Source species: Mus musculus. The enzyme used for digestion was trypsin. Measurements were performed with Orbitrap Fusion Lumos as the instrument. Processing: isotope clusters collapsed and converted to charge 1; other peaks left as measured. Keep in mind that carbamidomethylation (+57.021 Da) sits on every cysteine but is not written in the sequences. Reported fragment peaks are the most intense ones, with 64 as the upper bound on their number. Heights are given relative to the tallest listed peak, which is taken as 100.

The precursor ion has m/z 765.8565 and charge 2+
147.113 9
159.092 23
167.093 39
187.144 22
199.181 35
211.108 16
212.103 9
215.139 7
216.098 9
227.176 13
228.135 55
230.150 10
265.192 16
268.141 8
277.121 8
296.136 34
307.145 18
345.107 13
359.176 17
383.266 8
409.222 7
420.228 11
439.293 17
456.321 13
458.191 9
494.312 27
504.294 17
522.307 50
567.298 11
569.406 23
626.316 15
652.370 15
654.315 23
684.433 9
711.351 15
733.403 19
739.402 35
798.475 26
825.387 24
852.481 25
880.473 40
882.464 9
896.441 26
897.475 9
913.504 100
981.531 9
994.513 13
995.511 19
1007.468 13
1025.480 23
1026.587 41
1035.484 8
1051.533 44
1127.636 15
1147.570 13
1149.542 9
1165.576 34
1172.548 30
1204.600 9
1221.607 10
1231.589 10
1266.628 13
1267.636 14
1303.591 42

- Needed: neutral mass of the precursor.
  From (m/z − 1.00728) × 2 we get 1529.698 Da.

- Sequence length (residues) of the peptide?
  13 residues.

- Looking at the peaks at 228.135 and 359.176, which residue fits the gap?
  The interval measures 131.041 and matches methionine (M), residue mass 131.040.

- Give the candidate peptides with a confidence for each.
  VQMFEANGSFLCK (99%)

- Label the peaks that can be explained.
  147.113 y1; 211.108 b2-17; 228.135 b2; 307.145 y2; 359.176 b3; 420.228 y3; 567.298 y4; 711.351 y6; 825.387 y7; 896.441 y8; 1007.468 y9-18; 1025.480 y9; 1172.548 y10; 1303.591 y11

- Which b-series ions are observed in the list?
  b2 and b3.

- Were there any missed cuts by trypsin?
  None present.